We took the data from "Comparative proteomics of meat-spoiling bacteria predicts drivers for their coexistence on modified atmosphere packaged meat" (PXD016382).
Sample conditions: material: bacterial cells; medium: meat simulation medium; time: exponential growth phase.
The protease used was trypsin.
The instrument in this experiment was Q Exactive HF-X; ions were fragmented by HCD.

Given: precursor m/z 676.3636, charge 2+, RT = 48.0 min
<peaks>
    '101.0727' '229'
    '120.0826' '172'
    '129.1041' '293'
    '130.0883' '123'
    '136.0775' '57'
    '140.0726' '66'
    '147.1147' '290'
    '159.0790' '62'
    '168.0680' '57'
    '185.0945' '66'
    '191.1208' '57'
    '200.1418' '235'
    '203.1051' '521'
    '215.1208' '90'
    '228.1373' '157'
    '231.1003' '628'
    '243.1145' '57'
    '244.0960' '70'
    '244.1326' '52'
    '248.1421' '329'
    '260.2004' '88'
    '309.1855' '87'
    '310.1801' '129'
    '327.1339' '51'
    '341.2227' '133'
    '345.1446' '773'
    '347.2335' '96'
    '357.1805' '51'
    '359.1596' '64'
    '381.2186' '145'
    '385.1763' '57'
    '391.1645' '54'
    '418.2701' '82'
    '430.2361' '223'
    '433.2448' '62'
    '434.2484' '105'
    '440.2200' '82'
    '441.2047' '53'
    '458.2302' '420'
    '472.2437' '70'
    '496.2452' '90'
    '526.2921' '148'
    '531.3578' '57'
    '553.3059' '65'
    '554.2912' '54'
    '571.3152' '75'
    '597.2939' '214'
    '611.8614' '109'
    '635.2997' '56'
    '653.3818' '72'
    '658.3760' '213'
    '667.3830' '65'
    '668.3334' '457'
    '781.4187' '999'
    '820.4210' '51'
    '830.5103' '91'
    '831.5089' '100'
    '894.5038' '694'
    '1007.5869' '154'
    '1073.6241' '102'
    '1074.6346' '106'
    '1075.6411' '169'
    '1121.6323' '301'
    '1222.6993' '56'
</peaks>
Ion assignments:
y1 +K	147.1147
y2 +Y	310.1801
y3 +A	381.2186
y4 +D	496.2452
y5 +T	597.2939
y6 +A	668.3334
y7 +L	781.4187
y8 +I	894.5038
y9 +L	1007.5869
y10 +N	1121.6323
b2 +TE	231.1003
b3 +N	345.1446
b4 +L	458.2302
b5 +I	571.3152
y1-H2O	129.1041
y1-NH3	130.0883
b3-H2O	327.1339
b4-H2O	440.2200
b4-NH3	441.2047
b5-H2O	553.3059
b5-NH3	554.2912
a2	203.1051
a4	430.2361
internal NL-CO	200.1418
internal NL	228.1373
internal EN	244.0960
internal NLI	341.2227
internal ENL	357.1805
internal ATDA	359.1596
imm(Y)	136.0775
Best hit: TENLILATDAYK - good
Modified residues: none | Calculated mass: 1350.7031 Da | Explained intensity: 69% | Bond coverage: 10 of 11 | Residues the ladder does not order: T1-E2